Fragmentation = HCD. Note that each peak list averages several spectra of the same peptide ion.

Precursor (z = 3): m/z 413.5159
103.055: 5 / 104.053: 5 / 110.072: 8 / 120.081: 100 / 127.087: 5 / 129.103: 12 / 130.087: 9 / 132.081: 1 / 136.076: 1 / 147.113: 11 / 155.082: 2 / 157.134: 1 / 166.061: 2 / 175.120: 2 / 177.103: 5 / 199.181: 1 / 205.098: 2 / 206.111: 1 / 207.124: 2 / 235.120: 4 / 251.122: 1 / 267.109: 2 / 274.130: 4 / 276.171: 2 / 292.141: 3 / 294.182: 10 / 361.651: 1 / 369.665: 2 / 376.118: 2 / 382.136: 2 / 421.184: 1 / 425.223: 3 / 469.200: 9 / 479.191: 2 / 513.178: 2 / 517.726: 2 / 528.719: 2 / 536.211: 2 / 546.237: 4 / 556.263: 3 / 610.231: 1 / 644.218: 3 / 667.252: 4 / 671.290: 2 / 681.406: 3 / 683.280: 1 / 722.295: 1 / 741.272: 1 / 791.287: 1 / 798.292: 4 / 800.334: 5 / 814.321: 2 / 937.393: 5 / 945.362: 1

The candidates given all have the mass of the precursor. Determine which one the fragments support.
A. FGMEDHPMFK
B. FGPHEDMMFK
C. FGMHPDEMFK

(B)
b and y ions with a match: 8 for A, 14 for B and 8 for C.

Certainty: 99%
Identified fragments:
147.113	y1
294.182	y2
425.223	y3
556.263	y4
671.290	y5
800.334	y6
937.393	y7
469.200	y7^2
517.726	y8^2
546.237	y9^2
205.098	b2
683.280	b6
814.321	b7
945.362	b8
129.103	y1-H2O
130.087	y1-NH3
276.171	y2-H2O
177.103	a2
127.087	int GP-CO
155.082	int GP
207.124	int PH-CO
235.120	int PH
267.109	int HE
292.141	int GPH
376.118	int EDM
382.136	int HED
421.184	int GPHE
479.191	int PHED
513.178	int HEDM
610.231	int PHEDM
741.272	int PHEDMM
104.053	imm(M)
110.072	imm(H)
120.081	imm(F)